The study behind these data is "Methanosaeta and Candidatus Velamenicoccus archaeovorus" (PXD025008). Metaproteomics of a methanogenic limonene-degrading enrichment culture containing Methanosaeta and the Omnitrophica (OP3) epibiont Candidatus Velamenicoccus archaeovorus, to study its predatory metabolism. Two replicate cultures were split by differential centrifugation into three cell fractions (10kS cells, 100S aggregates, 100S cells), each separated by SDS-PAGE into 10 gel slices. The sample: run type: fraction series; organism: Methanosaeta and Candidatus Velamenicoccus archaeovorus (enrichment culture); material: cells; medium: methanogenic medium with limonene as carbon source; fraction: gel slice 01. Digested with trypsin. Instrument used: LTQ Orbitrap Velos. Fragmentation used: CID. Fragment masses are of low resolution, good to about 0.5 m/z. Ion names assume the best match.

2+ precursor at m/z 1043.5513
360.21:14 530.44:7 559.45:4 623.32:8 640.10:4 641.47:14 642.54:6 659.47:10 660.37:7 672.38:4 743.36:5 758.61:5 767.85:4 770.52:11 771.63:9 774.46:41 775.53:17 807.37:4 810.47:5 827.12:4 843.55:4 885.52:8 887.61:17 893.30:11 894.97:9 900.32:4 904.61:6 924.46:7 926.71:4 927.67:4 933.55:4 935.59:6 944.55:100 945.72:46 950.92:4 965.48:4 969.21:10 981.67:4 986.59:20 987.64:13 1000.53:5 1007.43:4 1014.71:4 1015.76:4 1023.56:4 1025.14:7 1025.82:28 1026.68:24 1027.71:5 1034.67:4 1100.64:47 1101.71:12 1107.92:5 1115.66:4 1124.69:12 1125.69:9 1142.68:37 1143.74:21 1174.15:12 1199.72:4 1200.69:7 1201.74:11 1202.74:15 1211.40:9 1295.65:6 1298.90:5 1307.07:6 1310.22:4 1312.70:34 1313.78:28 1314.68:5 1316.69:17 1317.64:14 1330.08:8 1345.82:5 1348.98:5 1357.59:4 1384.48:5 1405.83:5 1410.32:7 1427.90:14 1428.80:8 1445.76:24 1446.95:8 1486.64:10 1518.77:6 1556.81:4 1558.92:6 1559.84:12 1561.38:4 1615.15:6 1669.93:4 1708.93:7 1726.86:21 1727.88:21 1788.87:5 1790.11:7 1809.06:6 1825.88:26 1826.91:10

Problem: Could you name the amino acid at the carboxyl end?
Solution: That is lysine (K).

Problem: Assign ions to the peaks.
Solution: {"360.21": "y3+", "530.44": "y5+", "623.32": "b6-H2O+", "641.47": "b6+", "642.54": "b6+ isotope", "659.47": "y6+", "770.52": "b7+", "774.46": "y7+", "775.53": "y7+ isotope", "885.52": "b8+", "887.61": "y8+", "894.97": "y17++", "944.55": "y9+", "945.72": "y9+ isotope", "986.59": "b9+", "987.64": "b9+ isotope", "1034.67": "precursor-H2O++", "1100.64": "y11+", "1101.71": "y11+ isotope", "1124.69": "b11-H2O+", "1125.69": "b11-H2O+ isotope", "1142.68": "b11+", "1143.74": "b11+ isotope", "1199.72": "b12+", "1201.74": "y12+", "1312.70": "b13+", "1313.78": "b13+ isotope", "1316.69": "y13+", "1317.64": "y13+ isotope", "1427.90": "b14+", "1428.80": "b14+ isotope", "1445.76": "y14+", "1446.95": "y14+ isotope", "1556.81": "b15+", "1558.92": "y15+", "1669.93": "y16-H2O+", "1708.93": "b17-H2O+", "1726.86": "b17+", "1727.88": "b17+ isotope", "1788.87": "y17+", "1825.88": "b18+", "1826.91": "b18+ isotope"}

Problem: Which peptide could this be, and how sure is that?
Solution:
1) VVVTEIEDTGVGIDEGIVNK: 0.99

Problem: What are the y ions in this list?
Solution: y3, y5, y6, y7, y8, y9, y11, y12, y13, y14, y15 and y17.